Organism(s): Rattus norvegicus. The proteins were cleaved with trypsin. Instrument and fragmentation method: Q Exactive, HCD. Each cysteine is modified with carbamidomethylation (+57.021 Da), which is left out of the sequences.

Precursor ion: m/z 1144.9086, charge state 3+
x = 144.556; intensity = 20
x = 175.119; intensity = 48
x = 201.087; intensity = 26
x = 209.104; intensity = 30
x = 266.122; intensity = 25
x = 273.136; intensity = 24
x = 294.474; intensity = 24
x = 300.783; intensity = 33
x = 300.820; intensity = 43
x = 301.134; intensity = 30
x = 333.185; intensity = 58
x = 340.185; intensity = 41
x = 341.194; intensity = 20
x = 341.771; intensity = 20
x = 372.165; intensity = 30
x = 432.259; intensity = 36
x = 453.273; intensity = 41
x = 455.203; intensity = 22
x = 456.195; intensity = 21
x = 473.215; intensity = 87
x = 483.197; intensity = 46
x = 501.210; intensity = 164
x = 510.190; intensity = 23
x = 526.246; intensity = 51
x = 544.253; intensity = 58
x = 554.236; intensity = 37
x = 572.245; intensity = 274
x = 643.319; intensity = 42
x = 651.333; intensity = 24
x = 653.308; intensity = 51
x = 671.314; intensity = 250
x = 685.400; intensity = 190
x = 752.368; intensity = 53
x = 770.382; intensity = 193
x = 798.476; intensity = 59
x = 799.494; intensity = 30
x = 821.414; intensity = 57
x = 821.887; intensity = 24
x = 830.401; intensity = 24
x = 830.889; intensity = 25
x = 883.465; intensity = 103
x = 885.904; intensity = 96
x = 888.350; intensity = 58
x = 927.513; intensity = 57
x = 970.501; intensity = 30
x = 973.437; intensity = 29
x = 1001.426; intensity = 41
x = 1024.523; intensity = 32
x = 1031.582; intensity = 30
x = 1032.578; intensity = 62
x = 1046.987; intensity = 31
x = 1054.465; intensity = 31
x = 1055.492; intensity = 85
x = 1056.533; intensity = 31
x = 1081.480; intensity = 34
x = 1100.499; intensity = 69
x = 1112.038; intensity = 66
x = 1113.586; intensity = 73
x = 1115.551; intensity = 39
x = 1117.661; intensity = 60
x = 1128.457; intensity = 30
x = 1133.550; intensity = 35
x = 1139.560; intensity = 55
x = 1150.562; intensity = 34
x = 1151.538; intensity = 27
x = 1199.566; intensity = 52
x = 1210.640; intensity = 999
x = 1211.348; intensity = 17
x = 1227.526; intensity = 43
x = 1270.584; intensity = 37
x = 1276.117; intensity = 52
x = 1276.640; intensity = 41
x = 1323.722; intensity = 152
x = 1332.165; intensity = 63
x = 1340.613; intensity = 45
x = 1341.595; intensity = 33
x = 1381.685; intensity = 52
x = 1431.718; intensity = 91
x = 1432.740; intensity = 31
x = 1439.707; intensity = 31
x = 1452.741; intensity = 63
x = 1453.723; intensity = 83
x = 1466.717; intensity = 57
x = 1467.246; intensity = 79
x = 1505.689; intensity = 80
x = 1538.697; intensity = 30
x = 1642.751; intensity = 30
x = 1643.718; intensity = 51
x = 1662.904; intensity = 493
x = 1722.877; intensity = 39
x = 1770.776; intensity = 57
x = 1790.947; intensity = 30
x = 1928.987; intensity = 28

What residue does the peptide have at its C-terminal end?
Residue: arginine (R).

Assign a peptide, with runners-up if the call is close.
EAYHAVVLSYGAEDHQPLEIPGEELPGVVSAR
Match confidence: firm, 99%

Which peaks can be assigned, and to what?
175.119 = y1; 333.185 = y3; 432.259 = y4; 685.400 = y7; 798.476 = y8; 927.513 = y9; 1113.586 = y11; 1210.640 = y12; 1323.722 = y13; 1452.741 = y14; 1662.904 = y16; 1790.947 = y17; 1150.562 = y22(2+); 1332.165 = y25(2+); 1381.685 = y26(2+); 201.087 = b2; 501.210 = b4; 572.245 = b5; 671.314 = b6; 770.382 = b7; 883.465 = b8; 970.501 = b9; 1133.550 = b10; 1505.689 = b14; 1642.751 = b15; 821.887 = b15(2+); 1770.776 = b16; 885.904 = b16(2+); 1055.492 = b19(2+); 1112.038 = b20(2+); 483.197 = b4-18; 554.236 = b5-18; 653.308 = b6-18; 752.368 = b7-18; 1115.551 = b10-18; 1046.987 = b19-17(2+); 1151.538 = b21-18(2+); 473.215 = a4; 544.253 = a5; 643.319 = a6; 209.104 = int. HA; 266.122 = int. HQ; 340.185 = int. PLE; 372.165 = int. AYH; 453.273 = int. PLEI; 510.190 = int. EDHQ; 526.246 = int. PGEEL

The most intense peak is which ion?
m/z 1210.640 is assigned as y12, that is, the last 12 residues (PGEELPGVVSAR), charge 1+.

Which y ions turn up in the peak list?
y1, y3, y4, y7, y8, y9, y11, y12, y13, y14, y16, y17, y22, y25 and y26.